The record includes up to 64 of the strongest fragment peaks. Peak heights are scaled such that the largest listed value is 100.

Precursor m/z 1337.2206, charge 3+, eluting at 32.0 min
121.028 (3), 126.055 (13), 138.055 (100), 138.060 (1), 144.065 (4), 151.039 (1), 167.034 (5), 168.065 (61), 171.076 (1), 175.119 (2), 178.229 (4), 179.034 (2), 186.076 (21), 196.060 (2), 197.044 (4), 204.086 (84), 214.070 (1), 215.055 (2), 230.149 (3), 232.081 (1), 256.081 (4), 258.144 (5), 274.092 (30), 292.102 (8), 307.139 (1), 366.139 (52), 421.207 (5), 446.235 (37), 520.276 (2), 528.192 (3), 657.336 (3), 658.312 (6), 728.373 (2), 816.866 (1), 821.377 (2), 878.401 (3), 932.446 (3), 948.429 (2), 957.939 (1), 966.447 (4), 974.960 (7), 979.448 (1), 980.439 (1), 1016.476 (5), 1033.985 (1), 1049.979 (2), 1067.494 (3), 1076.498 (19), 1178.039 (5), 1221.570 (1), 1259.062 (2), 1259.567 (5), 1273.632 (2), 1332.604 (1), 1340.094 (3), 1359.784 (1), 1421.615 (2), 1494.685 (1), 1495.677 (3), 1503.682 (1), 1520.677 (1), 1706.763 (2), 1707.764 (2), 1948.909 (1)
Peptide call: not identified
Precursor neutral mass: 4008.640 Da

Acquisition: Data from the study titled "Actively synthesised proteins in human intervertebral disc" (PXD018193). Taxon: Homo sapiens. The sample: material: annulus fibrosus; treatment: ex vivo explant culture with heavy arginine and lysine in hypoxia (1% oxygen); time: 7 days; medium: arginine- and lysine-free alpha-MEM with 10% dialysed FBS, Arg6 and Lys4. Digestion was done with trypsin. Mass spectrometer Orbitrap Fusion Lumos, fragmentation HCD.